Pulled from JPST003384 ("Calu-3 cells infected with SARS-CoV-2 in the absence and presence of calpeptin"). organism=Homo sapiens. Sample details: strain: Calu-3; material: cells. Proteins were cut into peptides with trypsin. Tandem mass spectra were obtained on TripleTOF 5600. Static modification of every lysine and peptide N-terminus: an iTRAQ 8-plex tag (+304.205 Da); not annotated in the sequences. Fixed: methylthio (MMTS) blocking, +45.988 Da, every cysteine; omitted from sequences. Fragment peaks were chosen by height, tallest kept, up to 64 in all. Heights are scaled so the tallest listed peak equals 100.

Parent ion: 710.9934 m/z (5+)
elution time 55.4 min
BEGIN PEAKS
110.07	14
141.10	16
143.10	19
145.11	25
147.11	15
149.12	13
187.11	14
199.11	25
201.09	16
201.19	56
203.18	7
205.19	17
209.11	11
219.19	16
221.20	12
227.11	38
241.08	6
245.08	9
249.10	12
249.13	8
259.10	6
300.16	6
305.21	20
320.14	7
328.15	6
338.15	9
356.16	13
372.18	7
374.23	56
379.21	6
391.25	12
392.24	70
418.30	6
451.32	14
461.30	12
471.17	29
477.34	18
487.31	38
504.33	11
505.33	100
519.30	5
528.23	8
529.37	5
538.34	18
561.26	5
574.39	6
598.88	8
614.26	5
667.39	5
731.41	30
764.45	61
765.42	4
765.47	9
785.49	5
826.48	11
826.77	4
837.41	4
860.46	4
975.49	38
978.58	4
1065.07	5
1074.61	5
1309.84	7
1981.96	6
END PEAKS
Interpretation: SLPEEDVAEIQHAEEFLIKPESK (very high, 99%)
Elemental formula: C138[13C]21H256N37[15N]3O50
Monoisotopic mass: 3549.9335 Da
Precursor mass error: -0.8 ppm
Intensity explained: 51%
Backbone bonds with an ion: 13 of 22
From protein: H/ACA ribonucleoprotein complex subunit DKC1 (DKC1, O60832)
Taxon: Homo sapiens
Precursor neutral mass: 3549.931 Da
Order taken from the database: P3-E4, A8-E15, F16-L17
Peaks accounted for:
  505.33 b2
  392.24 b1
  764.45 y4
  487.31 b2-18
  975.49 b6
  731.41 b4
  471.17 internal-PEED
  305.21 whole tag
  477.34 a2
  538.34 y2
  110.07 immonium H
  451.32 y1
  826.48 y16(3+)
  245.08 internal-ED
  338.15 internal-HAE
  598.88 y5(2+)
  320.14 internal-HAE-18
  1309.84 y6
  1981.96 b15
  379.21 internal-IQH
  574.39 a3
  667.39 y3
  785.49 y8(2+)
  860.46 b5